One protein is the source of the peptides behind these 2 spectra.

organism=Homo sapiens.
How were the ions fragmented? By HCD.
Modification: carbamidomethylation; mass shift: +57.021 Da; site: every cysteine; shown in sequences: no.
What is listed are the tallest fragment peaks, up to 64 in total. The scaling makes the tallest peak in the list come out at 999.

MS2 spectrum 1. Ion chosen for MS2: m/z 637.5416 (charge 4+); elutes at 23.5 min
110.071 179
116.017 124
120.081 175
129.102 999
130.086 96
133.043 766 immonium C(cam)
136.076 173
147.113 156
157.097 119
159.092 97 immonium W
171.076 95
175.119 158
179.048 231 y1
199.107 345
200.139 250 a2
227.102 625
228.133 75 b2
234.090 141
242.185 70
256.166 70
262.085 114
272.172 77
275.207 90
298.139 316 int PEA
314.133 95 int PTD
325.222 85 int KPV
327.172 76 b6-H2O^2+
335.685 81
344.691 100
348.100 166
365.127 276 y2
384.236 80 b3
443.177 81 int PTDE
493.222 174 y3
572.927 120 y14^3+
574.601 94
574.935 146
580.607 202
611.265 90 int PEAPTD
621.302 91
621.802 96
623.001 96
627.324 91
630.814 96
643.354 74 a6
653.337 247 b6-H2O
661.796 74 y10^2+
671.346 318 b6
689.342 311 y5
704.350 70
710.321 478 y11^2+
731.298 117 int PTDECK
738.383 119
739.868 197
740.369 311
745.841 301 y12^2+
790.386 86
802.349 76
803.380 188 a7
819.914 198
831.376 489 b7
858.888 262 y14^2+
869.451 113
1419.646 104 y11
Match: NLREGTCPEAPTDECKPVKWC
Est. probability: 99%

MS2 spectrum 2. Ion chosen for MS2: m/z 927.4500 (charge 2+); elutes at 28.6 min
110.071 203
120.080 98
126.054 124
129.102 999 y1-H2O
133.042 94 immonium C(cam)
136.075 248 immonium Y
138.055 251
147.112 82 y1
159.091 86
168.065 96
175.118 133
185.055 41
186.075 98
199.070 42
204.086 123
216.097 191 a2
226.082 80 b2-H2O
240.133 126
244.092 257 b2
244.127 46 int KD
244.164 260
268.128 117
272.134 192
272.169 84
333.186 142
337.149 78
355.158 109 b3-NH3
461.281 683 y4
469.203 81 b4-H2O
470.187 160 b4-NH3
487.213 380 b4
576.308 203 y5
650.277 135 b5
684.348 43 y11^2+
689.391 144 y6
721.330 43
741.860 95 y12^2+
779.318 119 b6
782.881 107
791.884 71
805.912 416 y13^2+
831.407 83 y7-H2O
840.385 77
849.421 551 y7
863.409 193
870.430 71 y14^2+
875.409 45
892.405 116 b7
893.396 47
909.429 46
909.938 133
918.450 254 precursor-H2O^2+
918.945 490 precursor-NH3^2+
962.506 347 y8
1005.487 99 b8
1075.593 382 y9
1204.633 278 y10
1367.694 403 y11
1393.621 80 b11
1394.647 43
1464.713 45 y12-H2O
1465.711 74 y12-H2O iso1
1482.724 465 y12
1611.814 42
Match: NEKDYELLCLDGTRK
Est. probability: 90%

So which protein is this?
Serotransferrin (TF, P02787).

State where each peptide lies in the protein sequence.
NLREGTCPEAPTDECKPVKWC (344-364), NEKDYELLCLDGTRK (574-588).

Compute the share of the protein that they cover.
Coverage 5% (36/698 residues).